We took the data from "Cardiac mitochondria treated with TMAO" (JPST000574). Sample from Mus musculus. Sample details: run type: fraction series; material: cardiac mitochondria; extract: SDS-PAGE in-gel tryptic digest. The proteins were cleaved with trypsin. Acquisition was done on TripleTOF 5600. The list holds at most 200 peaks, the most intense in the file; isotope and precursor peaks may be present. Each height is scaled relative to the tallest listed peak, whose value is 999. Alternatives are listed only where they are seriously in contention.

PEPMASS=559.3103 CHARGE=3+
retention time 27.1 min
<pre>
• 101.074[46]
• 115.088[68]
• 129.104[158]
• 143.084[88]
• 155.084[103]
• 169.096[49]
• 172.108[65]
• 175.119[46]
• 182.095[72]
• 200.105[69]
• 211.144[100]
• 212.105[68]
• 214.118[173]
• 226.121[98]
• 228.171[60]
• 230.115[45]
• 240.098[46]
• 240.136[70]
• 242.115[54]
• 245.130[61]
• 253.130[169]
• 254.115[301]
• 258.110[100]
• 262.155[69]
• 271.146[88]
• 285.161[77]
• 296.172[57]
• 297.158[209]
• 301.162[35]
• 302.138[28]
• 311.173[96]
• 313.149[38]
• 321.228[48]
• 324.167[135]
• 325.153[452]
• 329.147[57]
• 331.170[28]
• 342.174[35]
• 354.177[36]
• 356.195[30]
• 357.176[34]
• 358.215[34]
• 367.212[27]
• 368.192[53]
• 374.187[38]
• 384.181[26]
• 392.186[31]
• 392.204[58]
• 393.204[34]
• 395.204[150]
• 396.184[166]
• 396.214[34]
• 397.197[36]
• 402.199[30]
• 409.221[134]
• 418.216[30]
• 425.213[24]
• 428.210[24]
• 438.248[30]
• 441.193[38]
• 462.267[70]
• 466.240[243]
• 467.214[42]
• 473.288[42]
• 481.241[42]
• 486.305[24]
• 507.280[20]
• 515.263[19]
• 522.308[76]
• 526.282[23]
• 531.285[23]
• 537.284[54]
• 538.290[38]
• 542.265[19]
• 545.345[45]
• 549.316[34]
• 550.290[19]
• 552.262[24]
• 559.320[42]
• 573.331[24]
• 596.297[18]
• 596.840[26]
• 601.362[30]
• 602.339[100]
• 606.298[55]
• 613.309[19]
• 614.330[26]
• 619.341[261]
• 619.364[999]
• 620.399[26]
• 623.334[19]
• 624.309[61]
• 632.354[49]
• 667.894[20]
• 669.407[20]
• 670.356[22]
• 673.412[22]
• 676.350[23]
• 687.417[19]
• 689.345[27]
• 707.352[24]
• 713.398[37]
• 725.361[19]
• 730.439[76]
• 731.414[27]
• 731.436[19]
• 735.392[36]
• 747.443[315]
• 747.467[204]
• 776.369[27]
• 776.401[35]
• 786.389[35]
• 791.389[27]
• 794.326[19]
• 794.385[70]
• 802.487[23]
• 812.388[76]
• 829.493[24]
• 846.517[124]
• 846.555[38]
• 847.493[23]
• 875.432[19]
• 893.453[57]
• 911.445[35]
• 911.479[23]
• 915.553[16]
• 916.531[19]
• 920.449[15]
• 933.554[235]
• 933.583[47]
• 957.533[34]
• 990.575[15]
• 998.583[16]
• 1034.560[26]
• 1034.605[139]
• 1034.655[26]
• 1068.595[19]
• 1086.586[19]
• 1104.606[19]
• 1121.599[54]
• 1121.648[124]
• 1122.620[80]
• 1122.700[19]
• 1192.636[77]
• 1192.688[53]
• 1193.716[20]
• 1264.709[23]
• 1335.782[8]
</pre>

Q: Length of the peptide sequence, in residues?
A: 17 residues.

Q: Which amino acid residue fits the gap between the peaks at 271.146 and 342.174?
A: The spacing comes out at 71.028. That corresponds to alanine (A), residue mass 71.037.

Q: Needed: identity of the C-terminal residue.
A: Arginine, i.e. R.

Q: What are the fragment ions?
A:
ion	m/z
a2	172.108
y1	175.119
b2-H2O	182.095
b2	200.105
internal PI	211.144
internal AAS-H2O	212.105
internal AAA	214.118
internal VK	228.171
internal AAS	230.115
y2-NH3	245.130
b3-H2O	253.130
b3-NH3	254.115
y2	262.155
b3	271.146
b4-H2O	324.167
b4-NH3	325.153
b4	342.174
internal PIF	358.215
y3-NH3	392.186
b5-H2O	395.204
b5-NH3	396.184
y3	409.221
b6-H2O	466.240
y4	522.308
b7-H2O	537.284
b7-H2O 13C	538.290
y11++	596.840
y5-NH3	602.339
y5	619.364
b8-H2O	624.309
y12++	632.354
b9-H2O	725.361
y6-NH3	730.439
y6-NH3 13C	731.436
y6	747.443
b10-H2O	812.388
y7-NH3	829.493
y7	846.517
b11-H2O	911.445
y8-H2O	915.553
y8-NH3	916.531
y8	933.554
y9	1034.605
y10-NH3	1104.606
y10	1121.648
y11	1192.688

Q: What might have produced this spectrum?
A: QAAAAAASTSVKPIFSR (prob. 0.99)

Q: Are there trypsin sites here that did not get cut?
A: Missed sites: 0.

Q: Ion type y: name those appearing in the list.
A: y1, y2, y3, y4, y5, y6, y7, y8, y9, y10, y11 and y12.

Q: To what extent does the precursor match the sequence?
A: The mass error is +2.2 ppm, as the calculated m/z is 559.3090.